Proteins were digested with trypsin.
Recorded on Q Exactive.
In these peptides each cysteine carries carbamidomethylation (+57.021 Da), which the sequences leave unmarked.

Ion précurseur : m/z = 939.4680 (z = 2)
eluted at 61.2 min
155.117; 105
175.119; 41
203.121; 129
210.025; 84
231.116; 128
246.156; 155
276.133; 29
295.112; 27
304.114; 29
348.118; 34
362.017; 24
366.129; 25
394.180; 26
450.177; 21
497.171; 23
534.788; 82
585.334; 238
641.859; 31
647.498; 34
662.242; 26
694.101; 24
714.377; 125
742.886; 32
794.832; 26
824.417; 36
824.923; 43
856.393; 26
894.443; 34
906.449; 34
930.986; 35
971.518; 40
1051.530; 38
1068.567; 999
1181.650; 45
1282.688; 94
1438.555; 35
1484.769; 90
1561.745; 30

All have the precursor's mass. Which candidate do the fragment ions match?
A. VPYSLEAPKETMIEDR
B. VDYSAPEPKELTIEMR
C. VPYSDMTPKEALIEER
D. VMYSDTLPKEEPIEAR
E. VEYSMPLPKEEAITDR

(D)
Compare the matched b and y ions: 1 for A, 1 for B, 1 for C, 15 for D and 1 for E.

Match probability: 99%
Peak assignments: 1068.567 = y(9), 585.334 = y(5), 246.156 = y(2), 203.121 = a(2), 231.116 = b(2), 714.377 = y(6), 1282.688 = y(11), 1484.769 = y(13), 534.788 = y(9)(2+), 1181.650 = y(10), 824.923 = y(14)(2+) 13C, 175.119 = y(1), 971.518 = y(8), 1051.530 = y(9)-17, 824.417 = y(14)(2+), 348.118 = int(YSD-18), 742.886 = y(13)(2+), 641.859 = y(11)(2+), 304.114 = int(SDT), 295.112 = int(MY), 394.180 = b(3), 366.129 = int(YSD), 497.171 = int(MYSD)